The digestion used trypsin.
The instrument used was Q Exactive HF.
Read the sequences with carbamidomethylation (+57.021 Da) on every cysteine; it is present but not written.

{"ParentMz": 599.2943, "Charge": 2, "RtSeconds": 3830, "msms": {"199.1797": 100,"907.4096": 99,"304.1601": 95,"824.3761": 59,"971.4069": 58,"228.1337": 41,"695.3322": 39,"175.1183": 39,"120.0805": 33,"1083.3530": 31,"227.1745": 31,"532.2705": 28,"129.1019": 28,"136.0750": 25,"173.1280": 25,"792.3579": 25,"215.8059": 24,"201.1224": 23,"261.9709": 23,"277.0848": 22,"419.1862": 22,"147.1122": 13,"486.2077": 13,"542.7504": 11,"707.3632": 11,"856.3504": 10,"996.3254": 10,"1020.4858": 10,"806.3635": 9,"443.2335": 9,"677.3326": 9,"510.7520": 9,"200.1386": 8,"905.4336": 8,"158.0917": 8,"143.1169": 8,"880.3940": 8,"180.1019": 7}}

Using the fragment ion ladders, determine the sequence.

Converting the precursor at m/z 599.2943 (2+) to neutral mass gives 1196.574 Da.

y ladder, starting at 19.018 for water plus a proton, read from the C-terminus:
y1 175.1183: +156.1005 = R
y2 304.1601: +129.0418 = E
y3 419.1862: +115.0261 = D
y4 532.2705: +113.0843 = L/I
y5 695.3322: +163.0617 = Y
y6 824.3761: +129.0439 = E
y7 971.4069: +147.0308 = M(+15.99)
From the last y ion up to MH+: 226.17 = a gap consistent with L/I + L/I

The steps fix [gap 226.17]M(+15.99)EYLDER, where a mass stands for residues that they leave open. Read L as L or I.

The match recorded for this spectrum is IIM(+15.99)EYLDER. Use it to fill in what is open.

The gap of 226.17 is II, calculated 226.168.
The whole peptide comes to 1196.575 Da, against 1196.574 measured.

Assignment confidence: 0.99
Marked peaks:
136.0750,imm. Y
158.0917,y1-NH3
175.1183,y1
199.1797,a2
227.1745,b2
277.0848,internal M(+15.99)E
304.1601,y2
419.1862,y3
486.2077,y7 2+
510.7520,y8-CH4SO 2+
532.2705,y4
542.7504,y8 2+
695.3322,y5
806.3635,y6-H2O
824.3761,y6
907.4096,y7-CH4SO
971.4069,y7